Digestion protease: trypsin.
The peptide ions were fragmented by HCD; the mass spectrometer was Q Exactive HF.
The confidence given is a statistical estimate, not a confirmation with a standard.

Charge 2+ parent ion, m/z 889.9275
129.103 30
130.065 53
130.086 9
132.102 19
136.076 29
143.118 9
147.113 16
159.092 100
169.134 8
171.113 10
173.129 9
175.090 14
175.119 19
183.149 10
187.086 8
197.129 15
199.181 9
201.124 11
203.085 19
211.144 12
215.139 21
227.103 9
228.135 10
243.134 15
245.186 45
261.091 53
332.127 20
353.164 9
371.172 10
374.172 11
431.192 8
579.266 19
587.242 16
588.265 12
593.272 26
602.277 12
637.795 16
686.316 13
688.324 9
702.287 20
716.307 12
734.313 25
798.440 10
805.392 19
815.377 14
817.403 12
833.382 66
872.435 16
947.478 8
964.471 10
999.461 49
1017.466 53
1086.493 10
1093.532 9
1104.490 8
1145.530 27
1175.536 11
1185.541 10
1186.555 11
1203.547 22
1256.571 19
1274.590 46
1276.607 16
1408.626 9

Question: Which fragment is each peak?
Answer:
y1 132.102
Imm-W 159.092
a2 169.134
b2 197.129
y2 245.186
int AME 332.127
int PSW-18 353.164
int PSW 371.172
int MEL 374.172
b6 686.316
int PSWAME 702.287
int PTWSDF 734.313
a7 805.392
b7-18 815.377
b7 833.382
b9-18 999.461
b9 1017.466
y9 1093.532
b10-18 1185.541
b10 1203.547
b11-18 1256.571
b11 1274.590

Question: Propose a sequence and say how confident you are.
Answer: VPTWSDFPSWAMELL - strong

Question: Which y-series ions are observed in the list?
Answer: y1, y2 and y9.